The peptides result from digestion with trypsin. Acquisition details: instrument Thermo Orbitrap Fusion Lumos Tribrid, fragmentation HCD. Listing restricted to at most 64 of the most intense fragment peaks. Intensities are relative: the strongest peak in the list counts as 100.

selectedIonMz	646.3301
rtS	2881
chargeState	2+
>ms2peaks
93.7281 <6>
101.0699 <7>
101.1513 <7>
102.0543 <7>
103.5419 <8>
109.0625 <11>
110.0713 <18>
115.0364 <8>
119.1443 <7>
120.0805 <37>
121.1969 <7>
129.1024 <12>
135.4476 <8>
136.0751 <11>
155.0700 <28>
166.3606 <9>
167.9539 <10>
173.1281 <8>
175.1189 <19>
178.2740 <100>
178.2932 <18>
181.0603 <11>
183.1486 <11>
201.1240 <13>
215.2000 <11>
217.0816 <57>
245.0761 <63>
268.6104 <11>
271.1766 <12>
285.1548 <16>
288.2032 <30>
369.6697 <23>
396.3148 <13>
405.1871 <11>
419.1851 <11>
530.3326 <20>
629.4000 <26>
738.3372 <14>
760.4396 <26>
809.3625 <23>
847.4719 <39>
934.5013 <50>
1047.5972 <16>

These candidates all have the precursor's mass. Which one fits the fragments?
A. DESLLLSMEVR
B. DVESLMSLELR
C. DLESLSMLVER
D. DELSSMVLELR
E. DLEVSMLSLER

D
Matches (b and y ions) = 4 for A, 3 for B, 3 for C, 9 for D and 2 for E.

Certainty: 0.99
What each peak is: 175.1189 (y1+ +R), 288.2032 (y2+ +L), 530.3326 (y4+ +LE), 629.4000 (y5+ +V), 760.4396 (y6+ +M), 847.4719 (y7+ +S), 934.5013 (y8+ +S), 1047.5972 (y9+ +L), 245.0761 (b2+ +DE), 271.1766 (y2-NH3+), 217.0816 (a2+), 173.1281 (int LS-CO), 201.1240 (int LS), 102.0543 (immonium E)